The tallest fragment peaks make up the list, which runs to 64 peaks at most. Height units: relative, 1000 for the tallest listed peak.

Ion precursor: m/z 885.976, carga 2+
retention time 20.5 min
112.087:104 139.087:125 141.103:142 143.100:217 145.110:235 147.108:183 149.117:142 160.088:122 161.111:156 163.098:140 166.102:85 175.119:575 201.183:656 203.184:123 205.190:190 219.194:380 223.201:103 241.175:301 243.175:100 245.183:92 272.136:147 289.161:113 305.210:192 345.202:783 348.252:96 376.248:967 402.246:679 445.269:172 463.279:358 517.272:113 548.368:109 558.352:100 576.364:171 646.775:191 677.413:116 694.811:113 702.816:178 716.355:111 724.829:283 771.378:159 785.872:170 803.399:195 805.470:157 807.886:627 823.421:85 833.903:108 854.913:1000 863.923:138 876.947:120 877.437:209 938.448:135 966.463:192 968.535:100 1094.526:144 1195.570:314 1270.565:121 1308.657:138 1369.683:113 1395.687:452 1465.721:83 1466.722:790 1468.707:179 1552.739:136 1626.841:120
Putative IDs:
- [iTRAQ8plex]-ASLTQYSAQDINR (0.90)
PTMs: an iTRAQ 8-plex tag on the N-terminus; Theoretical neutral mass: 1769.9215 Da; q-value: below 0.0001; Observed mass: 1769.937 Da; Order not shown by the fragments: S7-Q9
Interpreted peaks: 112.087 [imm R-NH3] | 175.119 [y1+] | 272.136 [y2-NH3+] | 289.161 [y2+] | 305.210 [whole tag] | 348.252 [a1+] | 376.248 [b1+] | 402.246 [y3+] | 445.269 [b2-H2O+] | 463.279 [b2+] | 517.272 [y4+] | 548.368 [a3+] | 558.352 [b3-H2O+] | 576.364 [b3+] | 677.413 [b4+] | 803.399 [y7+] | 805.470 [b5+] | 966.463 [y8+] | 968.535 [b6+] | 1094.526 [y9+] | 1195.570 [y10+] | 1308.657 [y11+] | 1369.683 [b10+] | 1395.687 [y12+]

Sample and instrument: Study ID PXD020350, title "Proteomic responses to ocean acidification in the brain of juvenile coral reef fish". The sample was obtained from Acanthochromis polyacanthus. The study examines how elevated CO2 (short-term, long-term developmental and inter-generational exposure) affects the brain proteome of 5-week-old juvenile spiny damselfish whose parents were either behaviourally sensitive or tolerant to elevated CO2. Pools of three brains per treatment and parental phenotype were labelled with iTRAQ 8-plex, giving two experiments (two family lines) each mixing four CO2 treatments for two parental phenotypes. Experimental condition: material: whole brain; time: juvenile, 5 weeks old; extract: protein, tryptic peptides, SCX fractionated; mixed channels: control and elevated CO2 (short-term, long-term, inter-generational) for sensitive and tolerant parental phenotypes. The protein sample was treated with trypsin for digestion. Source instrument: Q Exactive HF.